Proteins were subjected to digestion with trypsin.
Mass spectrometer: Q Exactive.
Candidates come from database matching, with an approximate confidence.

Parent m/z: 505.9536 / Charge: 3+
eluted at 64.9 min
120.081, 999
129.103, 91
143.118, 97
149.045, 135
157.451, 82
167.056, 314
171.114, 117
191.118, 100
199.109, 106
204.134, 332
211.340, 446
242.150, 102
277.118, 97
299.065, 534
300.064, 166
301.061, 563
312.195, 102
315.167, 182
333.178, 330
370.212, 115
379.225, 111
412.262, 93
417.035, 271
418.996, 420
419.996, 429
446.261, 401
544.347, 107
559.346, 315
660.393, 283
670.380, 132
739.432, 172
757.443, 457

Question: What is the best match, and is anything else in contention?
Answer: LGIQAFEPTLIEGK
Confidence: 0.99

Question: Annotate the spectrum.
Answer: F immonium (120.081), y(7) (757.443), y(4) (446.261), y(2) (204.134), y(3) (333.178), y(5) (559.346), y(6) (660.393), y(3)-18 (315.167), y(7)-18 (739.432), b(2) (171.114), y(7)^2+ (379.225), internal PT (199.109), internal IQ (242.150), a(2) (143.118), internal FE (277.118), y(1)-18 (129.103)

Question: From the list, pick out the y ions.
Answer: y2, y3, y4, y5, y6 and y7.

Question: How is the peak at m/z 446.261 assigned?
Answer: The ion y(4) gives the peak at m/z 446.261; it corresponds to the last 4 residues (IEGK), charge 1+.